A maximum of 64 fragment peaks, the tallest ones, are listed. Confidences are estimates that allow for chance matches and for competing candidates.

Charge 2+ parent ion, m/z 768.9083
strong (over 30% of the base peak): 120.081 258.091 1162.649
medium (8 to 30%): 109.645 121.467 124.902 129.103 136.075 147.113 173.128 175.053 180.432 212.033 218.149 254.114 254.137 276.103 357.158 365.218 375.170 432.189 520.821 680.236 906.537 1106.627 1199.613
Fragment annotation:
147.11  y1 +K
218.15  y2 +A
365.22  y3 +F
1162.65  y11
175.05  b1 +[Carbamyl]-M
276.10  b2 +T
375.17  b3 +V
432.19  b4 +G
129.10  y1-H2O
258.09  b2-H2O
357.16  b3-H2O
120.08  imm F
Proposed peptide: [Carbamyl]-MTVGEALTNLVFAK (90%)
Formula: C68H113N17O21S; Error: +0.2 ppm; Share of listed intensity explained: 64%; Backbone bonds with an ion: 7 of 13; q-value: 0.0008; Source protein: Phosphoribosylformylglycinamidine synthase (NEMVEDRAFT_v1g79992, A7RFF5); Location: 762-775; Observed mass: 1535.802 Da; Stretches of unproven order: E5-V11

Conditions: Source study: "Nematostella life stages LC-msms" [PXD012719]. Sample organism: Nematostella vectensis. Digestion: trypsin. Source instrument: Q Exactive. Where isotope peaks gave a fragment's charge, it was converted to its singly charged m/z.